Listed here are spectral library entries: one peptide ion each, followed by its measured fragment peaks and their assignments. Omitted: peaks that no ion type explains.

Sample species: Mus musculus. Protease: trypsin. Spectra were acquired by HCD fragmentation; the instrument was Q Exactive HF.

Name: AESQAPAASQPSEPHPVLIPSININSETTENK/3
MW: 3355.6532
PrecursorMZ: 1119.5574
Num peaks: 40
143.082 77 int(AA)
173.092 127 a2
200.104 56 int(QA)
201.087 327 b2
216.098 319 int(SQ)
240.134 106 int(APA)
261.157 78 y2
270.109 63 b3-H2O
287.135 281 int(SQA)
288.119 64 b3
327.130 93 int(ESQ-H2O)
345.139 55 int(ESQ)
358.169 104 int(AASQ)
398.167 199 b4-H2O
416.177 214 b4
442.194 105 int(QPSE)
455.223 159 int(PAASQ)
459.219 108 a5
469.203 206 b5-H2O
470.190 198 b5-NH3
487.215 651 b5
491.246 75 y4
592.296 113 y5
655.303 64 b7
726.341 114 b8
808.370 68 y7
922.410 122 y8
941.433 60 b10
1052.052 137 y19++
1149.537 69 y10
1208.628 471 y22++
1264.140 126 y23-NH3++
1316.165 245 y24++
1351.685 137 y25++
1426.727 117 y27-H2O++
1428.686 66 y13-H2O
1435.726 999 y27++
1446.706 553 y13
1471.243 147 y28++
1868.988 98 y17
Confidence: 0.99

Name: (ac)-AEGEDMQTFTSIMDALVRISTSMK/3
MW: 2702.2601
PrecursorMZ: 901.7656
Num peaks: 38
101.072 209 imm(Q)
102.055 686 imm(E)
104.053 191 imm(M)
114.055 332 b1
120.081 416 imm(F)
129.102 181 y1-H2O
130.087 192 y1-NH3
147.113 332 y1
185.165 216 int(LV-CO)
187.072 293 int(EG)
213.159 122 int(LV)
243.098 525 b2
245.078 160 int(ED)
300.119 488 b3
302.098 244 int(GED)
429.163 173 b4
431.139 522 int(EGED)
544.186 293 b5
676.356 151 y12++
776.419 134 y14++
776.914 177 y14++ 13C
822.444 153 y7
826.934 454 y15++
942.489 148 y17-NH3++
950.996 564 y17++
951.498 999 y17++ 13C
1006.023 161 y18-H2O++
1006.518 402 y18-NH3++
1015.022 146 y18++
1034.598 140 y9
1080.542 191 y19++
1105.640 295 y10
1129.549 195 y20-NH3++
1138.066 172 y20++
1203.624 174 y11-NH3
1231.101 135 y22++
1231.596 240 y22++ 13C
1351.701 238 y12
Confidence: 0.90

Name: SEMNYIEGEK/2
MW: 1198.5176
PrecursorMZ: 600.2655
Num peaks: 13
104.053 220 imm(M)
129.102 240 y1-H2O
130.086 146 y1-NH3
147.113 325 y1
189.087 583 a2
217.082 999 b2
333.177 258 y3
444.207 100 y4-H2O
462.222 245 y4
575.303 242 y5
738.364 246 y6
852.410 253 y7
983.448 319 y8
Confidence: 0.99

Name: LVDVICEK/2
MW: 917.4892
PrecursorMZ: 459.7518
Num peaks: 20
102.056 89 imm(E)
129.102 323 y1-H2O
130.086 270 y1-NH3
147.113 350 y1
185.165 999 a2
187.108 58 int(VD-CO)
213.160 230 b2
215.102 166 int(VD)
217.100 49 int(IC)
258.144 123 y2-H2O
276.156 104 y2
314.170 43 int(VDV)
328.187 188 b3
346.142 52 int(ICE)
379.164 412 y3
431.194 99 int(DVIC)
492.249 220 y4
591.318 169 y5
706.343 732 y6
805.410 179 y7
Confidence: 0.99